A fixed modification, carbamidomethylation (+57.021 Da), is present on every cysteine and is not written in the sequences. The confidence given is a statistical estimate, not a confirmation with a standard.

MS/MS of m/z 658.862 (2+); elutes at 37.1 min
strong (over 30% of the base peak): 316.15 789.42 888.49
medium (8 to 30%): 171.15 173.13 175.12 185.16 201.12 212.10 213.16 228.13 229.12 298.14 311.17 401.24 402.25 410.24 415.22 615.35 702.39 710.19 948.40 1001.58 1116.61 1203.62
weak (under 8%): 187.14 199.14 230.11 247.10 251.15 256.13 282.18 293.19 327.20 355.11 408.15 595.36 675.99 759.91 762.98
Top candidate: ISDLVSSVNQVR (prob. 0.99)
Modifications: none
Share of listed intensity explained: 69%
Bond coverage: 9 of 11
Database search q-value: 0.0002
From protein: COP9 signalosome complex subunit 6 (MMYC01_203588, A0A175W9P2)
Species: Madurella mycetomatis
Fragment assignments: a2 at 173.13, y1 at 175.12, int LV-28 at 185.16, b2 at 201.12, int LV at 213.16, int QV at 228.13, int DL at 229.12, b3-18 at 298.14, b3 at 316.15, y3 at 402.25, int SDLV at 415.22, y5 at 615.35, y6 at 702.39, y7 at 789.42, y8 at 888.49, y9 at 1001.58, y10 at 1116.61, y11 at 1203.62

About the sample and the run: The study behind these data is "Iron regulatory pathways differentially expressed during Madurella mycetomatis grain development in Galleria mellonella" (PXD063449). The origin of the sample is Madurella mycetomatis. Experimental condition: strain: MM55; material: mycelia; treatment: iron limitation; time: 7 days; medium: iron-deplete yeast nitrogen base with glucose and glutamine, pH 6.5; extract: SDS lysate, FASP tryptic digest. The proteins had been digested by trypsin. Instrument: Q Exactive (fragmentation by HCD).